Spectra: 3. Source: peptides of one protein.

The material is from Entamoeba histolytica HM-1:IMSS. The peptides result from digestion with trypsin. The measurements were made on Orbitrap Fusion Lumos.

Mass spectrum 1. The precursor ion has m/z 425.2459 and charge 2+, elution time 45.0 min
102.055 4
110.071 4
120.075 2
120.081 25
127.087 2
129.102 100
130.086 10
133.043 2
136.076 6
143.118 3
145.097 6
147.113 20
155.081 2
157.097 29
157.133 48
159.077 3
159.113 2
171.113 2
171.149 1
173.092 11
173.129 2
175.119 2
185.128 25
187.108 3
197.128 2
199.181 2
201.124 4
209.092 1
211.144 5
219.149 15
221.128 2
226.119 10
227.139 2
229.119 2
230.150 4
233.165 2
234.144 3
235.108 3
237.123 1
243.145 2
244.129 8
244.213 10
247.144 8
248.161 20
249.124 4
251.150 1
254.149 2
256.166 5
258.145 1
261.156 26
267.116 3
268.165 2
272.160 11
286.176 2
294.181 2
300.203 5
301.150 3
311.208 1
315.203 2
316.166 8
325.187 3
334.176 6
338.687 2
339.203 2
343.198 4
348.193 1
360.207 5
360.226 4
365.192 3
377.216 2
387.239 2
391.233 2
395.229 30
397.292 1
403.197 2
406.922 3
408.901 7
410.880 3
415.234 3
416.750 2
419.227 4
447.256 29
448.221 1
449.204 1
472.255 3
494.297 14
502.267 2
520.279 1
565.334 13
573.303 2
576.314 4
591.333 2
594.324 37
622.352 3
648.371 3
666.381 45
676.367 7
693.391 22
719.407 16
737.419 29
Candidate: GVVFSVNK
Posterior probability: 0.99
Competing matches: none
Ions assigned: 120.08 [imm F], 129.10 [a2], 130.09 [y1-17], 147.11 [y1], 157.10 [b2], 159.11 [SV-28 internal], 187.11 [SV internal], 219.15 [VF-28 internal], 235.11 [FS internal], 243.15 [y2-18], 244.13 [y2-17], 247.14 [VF internal], 256.17 [b3], 261.16 [y2], 301.15 [SVN internal], 316.17 [VFS-18 internal], 334.18 [VFS internal], 338.69 [y6-17^2+], 343.20 [y3-17], 360.23 [y3], 447.26 [y4], 448.22 [FSVN internal], 472.26 [b5-18], 576.31 [y5-18], 594.32 [y5], 676.37 [y6-17], 693.39 [y6]
Probably co-isolated: LATAVFTK, 2+, precursor 425.76. Ions: 185.13 [b2], 248.16 [y2], 286.18 [b3], 395.23 [y3], 494.30 [y4], 565.33 [y5], 666.38 [y6], 737.42 [y7]

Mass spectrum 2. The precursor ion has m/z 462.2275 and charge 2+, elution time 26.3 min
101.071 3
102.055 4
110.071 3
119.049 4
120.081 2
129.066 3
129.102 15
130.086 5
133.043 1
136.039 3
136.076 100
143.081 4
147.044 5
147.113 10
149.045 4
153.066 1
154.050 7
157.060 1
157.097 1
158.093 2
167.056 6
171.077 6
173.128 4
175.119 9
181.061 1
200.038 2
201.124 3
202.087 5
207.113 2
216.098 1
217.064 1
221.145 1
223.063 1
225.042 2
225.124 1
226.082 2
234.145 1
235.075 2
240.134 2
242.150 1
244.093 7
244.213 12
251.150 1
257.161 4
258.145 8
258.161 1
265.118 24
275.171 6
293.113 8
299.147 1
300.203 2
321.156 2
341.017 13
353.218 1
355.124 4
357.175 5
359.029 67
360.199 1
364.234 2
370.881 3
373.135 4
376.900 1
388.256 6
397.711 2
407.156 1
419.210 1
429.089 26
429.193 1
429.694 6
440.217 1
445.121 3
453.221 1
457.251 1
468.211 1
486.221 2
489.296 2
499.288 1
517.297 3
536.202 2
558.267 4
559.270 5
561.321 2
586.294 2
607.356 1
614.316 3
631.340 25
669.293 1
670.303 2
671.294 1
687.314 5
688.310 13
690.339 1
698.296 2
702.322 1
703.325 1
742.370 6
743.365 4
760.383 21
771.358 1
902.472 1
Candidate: YENELQK
Posterior probability: 0.99
Competing matches: none
Ions assigned: 101.07 [imm Q], 102.06 [imm E], 129.10 [y1-18], 130.09 [y1-17], 136.08 [imm Y], 147.11 [y1], 216.10 [EN-28 internal], 226.08 [EN-18 internal], 242.15 [LQ internal], 244.09 [EN internal], 257.16 [y2-18], 258.15 [y2-17], 265.12 [a2], 275.17 [y2], 293.11 [b2], 355.12 [ENE-18 internal], 357.18 [NEL internal], 373.14 [ENE internal], 388.26 [y3], 407.16 [b3], 453.22 [p-18^2+], 486.22 [ENEL internal], 499.29 [y4-18], 517.30 [y4], 536.20 [b4], 614.32 [y5-17], 631.34 [y5], 742.37 [y6-18], 760.38 [y6]

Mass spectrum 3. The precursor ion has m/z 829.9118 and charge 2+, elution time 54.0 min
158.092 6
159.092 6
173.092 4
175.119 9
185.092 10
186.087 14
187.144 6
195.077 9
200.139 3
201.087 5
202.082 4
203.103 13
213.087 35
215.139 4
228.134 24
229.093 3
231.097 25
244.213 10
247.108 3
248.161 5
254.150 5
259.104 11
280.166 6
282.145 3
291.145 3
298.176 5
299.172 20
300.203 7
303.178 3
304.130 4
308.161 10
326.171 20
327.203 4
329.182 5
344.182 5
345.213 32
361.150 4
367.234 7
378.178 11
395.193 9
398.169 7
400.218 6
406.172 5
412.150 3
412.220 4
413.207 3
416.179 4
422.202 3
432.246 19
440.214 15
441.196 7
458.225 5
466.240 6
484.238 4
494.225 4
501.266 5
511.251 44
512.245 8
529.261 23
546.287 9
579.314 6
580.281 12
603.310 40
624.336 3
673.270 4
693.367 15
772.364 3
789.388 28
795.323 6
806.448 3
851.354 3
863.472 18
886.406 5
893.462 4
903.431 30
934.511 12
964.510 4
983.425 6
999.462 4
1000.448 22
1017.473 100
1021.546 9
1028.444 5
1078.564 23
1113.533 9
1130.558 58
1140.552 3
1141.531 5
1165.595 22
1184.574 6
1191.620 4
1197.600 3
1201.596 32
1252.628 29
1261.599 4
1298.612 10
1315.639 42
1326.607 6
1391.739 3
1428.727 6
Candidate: ETINAINNWGNSPTK
Posterior probability: 0.99
Competing matches: none
Ions assigned: 158.09 [NA-28 internal], 159.09 [imm W], 185.09 [SP internal], 186.09 [NA internal], 187.14 [TI-28 internal], 200.14 [IN-28 internal], 202.08 [NS internal], 203.10 [a2], 213.09 [b2-18], 215.14 [TI internal], 228.13 [IN internal], 229.09 [NN internal], 231.10 [b2], 248.16 [y2], 259.10 [GNS internal], 299.17 [INA internal], 326.17 [b3-18], 327.20 [y3-18], 329.18 [TIN internal], 344.18 [b3], 345.21 [y3], 400.22 [TINA internal], 432.25 [y4], 440.21 [b4-18], 441.20 [b4-17], 458.23 [b4], 501.27 [a5], 511.25 [b5-18], 529.26 [b5], 546.29 [y5], 603.31 [y6], 624.34 [b6-18], 772.36 [y7-17], 789.39 [y7], 886.41 [y8-17], 903.43 [y8], 999.46 [y9-18], 1000.45 [y9-17], 1017.47 [y9], 1113.53 [b10], 1130.56 [y10], 1184.57 [y11-17], 1201.60 [y11], 1298.61 [y12-17], 1315.64 [y12], 1428.73 [y13]

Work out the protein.
MIB/HERC2 domain-containing protein (EHI_181140, C4M602).

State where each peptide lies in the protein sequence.
YENELQK (27-33), ETINAINNWGNSPTK (40-54), GVVFSVNK (100-107).

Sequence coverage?
Residues covered: 30; residues in the protein: 219; coverage: 14%.